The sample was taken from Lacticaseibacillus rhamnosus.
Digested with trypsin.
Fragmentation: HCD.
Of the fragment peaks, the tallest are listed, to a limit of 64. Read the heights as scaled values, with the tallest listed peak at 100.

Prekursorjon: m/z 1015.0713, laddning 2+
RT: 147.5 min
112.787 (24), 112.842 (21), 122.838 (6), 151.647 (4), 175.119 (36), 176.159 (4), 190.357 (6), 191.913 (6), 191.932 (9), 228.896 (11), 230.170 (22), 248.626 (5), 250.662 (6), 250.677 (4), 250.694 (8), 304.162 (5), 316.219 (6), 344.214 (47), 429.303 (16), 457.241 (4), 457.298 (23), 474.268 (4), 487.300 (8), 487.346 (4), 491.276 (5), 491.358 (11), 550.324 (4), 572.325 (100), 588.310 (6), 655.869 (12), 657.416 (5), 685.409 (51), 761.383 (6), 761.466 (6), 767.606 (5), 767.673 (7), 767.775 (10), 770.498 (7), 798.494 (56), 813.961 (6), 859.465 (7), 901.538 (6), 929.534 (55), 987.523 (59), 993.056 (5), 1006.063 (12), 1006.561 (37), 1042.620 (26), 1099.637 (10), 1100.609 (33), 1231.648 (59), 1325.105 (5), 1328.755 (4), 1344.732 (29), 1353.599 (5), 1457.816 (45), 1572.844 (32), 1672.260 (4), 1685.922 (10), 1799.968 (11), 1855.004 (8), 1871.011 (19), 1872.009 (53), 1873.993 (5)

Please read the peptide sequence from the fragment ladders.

Precursor: m/z 1015.0713; charge: 2+; neutral mass: 2028.128 Da.

y ions in order from the C-terminus, measured from water plus a proton (19.018):
y1 175.119: +156.101 = R
y2 304.162: +129.043 = E
y4 474.268: +170.106 = a gap consistent with A + V, or G + L/I
y5 588.310: +114.042 = N
y ion 859.465: +271.155 = an unresolved gap
y ion 987.523: +128.058 = a gap consistent with Q, or A + G
y ion 1100.609: +113.086 = L/I
y ion 1231.648: +131.039 = M
y ion 1344.732: +113.084 = L/I
y ion 1457.816: +113.084 = L/I
y ion 1572.844: +115.028 = D
y ion 1685.922: +113.078 = L/I
From the last y ion to the intact peptide (MH+): 343.21 = N with the terminal +229.16

b series, read from the N-terminus, beginning at a proton (1.007):
b1 344.214: +343.207 = N with the terminal +229.16
b2 457.298: +113.084 = L/I
b3 572.325: +115.027 = D
b4 685.409: +113.084 = L/I
b5 798.494: +113.085 = L/I
b6 929.534: +131.040 = M
b7 1042.620: +113.086 = L/I
b8 1099.637: +57.017 = G
b ion 1328.755: +229.118 = a gap consistent with Q + T

Joining the ladders at b 1099.637 and y 859.465: 71.04 = A
Joining the ladders at b 1328.755 and y 859.465: 158.08 = a gap consistent with A + S, or G + T
Joining the ladders at b 1328.755 and y 588.310: 113.08 = L/I

So far the sequence reads (tmt)-NLDLLMLGA(158.08 Da)LN(170.106 Da)ER, with masses in place of the unread parts. Leu and Ile weigh the same, so both are written L.

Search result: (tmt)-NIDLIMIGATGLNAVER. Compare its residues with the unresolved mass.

TG accounts for the 158.08 gap (calc. 158.069).
AV accounts for the 170.106 gap (calc. 170.106).
Total: 2028.124 Da calculated, 2028.128 Da from the precursor.

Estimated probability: 99%
Peaks accounted for:
175.119  y1
230.170  intact tag
304.162  y2
316.219  a1
344.214  b1
429.303  a2
457.241  y4-NH3
457.298  b2
474.268  y4
572.325  b3
588.310  y5
657.416  a4
685.409  b4
770.498  a5
798.494  b5
859.465  y8
901.538  a6
929.534  b6
987.523  y10
1006.063  precursor-H2O++
1006.561  precursor-NH3++
1042.620  b7
1099.637  b8
1100.609  y11
1231.648  y12
1328.755  b11
1344.732  y13
1457.816  y14
1572.844  y15
1685.922  y16